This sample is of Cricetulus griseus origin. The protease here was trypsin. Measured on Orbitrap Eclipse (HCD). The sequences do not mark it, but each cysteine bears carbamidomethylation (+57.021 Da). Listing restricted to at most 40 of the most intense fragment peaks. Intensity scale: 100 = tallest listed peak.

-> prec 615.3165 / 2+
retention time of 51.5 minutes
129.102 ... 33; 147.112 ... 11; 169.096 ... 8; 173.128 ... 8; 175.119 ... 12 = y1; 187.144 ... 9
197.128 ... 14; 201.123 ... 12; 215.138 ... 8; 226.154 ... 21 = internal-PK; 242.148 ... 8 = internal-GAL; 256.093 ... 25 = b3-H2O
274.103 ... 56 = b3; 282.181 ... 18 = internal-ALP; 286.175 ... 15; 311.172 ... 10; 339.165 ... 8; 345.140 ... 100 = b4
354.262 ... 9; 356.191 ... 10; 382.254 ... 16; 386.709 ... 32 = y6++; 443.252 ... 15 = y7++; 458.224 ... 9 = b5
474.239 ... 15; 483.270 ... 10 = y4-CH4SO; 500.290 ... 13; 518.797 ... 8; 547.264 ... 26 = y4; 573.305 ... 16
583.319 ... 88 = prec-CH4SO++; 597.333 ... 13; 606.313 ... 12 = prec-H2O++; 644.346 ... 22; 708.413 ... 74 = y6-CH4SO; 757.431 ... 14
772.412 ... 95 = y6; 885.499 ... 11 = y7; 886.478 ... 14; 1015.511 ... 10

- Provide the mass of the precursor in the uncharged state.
  1228.618 Da, obtained as 2 × (m/z − 1.00728).

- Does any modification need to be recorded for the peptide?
  Yes. Mods: acetylation on the N-terminus and oxidation on M10.

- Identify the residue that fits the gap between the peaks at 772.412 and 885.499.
  Observed 113.087, residue mass 113.084, matched to leucine or isoleucine (L/I).

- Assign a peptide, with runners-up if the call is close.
  - [+42.0106]-SSGALPKPQM[+15.9949]R - firm, 99%

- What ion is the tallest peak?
  m/z 345.140 represents b4, namely the first 4 residues (SSGA), charge 1+.

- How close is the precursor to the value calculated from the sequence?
  Theoretical m/z 615.3190; mass error -4.0 ppm.

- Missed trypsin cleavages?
  None were missed.

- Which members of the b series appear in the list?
  b3, b4 and b5.